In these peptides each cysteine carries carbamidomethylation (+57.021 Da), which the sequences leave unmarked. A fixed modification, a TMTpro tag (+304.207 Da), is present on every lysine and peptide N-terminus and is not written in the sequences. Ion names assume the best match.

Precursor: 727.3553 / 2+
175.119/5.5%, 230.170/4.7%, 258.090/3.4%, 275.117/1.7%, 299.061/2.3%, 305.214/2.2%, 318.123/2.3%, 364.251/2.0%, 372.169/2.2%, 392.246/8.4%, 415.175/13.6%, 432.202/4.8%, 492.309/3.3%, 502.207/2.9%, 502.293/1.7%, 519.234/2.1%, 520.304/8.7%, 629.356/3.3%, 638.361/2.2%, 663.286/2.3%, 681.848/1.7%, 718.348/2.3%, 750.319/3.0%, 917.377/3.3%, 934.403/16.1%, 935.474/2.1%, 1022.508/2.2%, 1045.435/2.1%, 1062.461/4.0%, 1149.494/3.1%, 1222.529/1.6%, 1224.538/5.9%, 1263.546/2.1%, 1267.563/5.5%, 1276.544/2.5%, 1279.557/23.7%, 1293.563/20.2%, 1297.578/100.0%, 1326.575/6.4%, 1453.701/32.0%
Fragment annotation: 175.119 y1+ | 432.202 y3+ | 519.234 y4+ | 663.286 y6+ | 750.319 y7+ | 934.403 y9+ | 1062.461 y10+ | 392.246 b1+ | 520.304 b2+ | 935.474 b7+ | 1022.508 b8+ | 318.123 y2-NH3+ | 415.175 y3-NH3+ | 502.207 y4-NH3+ | 917.377 y9-NH3+ | 1045.435 y10-NH3+ | 502.293 b2-H2O+ | 364.251 a1+ | 492.309 a2+ | 718.348 precursor-H2O++ | 1453.701 precursor+ | 305.214 tag ion
Likeliest peptide: SQPSSGSSPCR
Chance of being right: 99%
Modified residues: only the fixed ones
Formula: C51[13C]7H97N17[15N]2O22S
Calculated mass: 1452.6952 Da
Explained intensity: 40%
Backbone bonds with an ion: 7 of 10
Protein match: Actin filament-associated protein 1 (Afap1, Q80YS6)
Location: 705-715
Organism: Mus musculus
Measured neutral mass: 1452.696 Da
Residues whose order the peaks leave open: P3-S4, G6-S7, P9-C10

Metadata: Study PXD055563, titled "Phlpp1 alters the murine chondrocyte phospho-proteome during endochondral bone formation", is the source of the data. The specimen is from Mus musculus. Conditions of this sample: material: chondrocytes; extract: total protein (unenriched); fraction: 04. enzyme=trypsin. Data acquired on Orbitrap Fusion Lumos.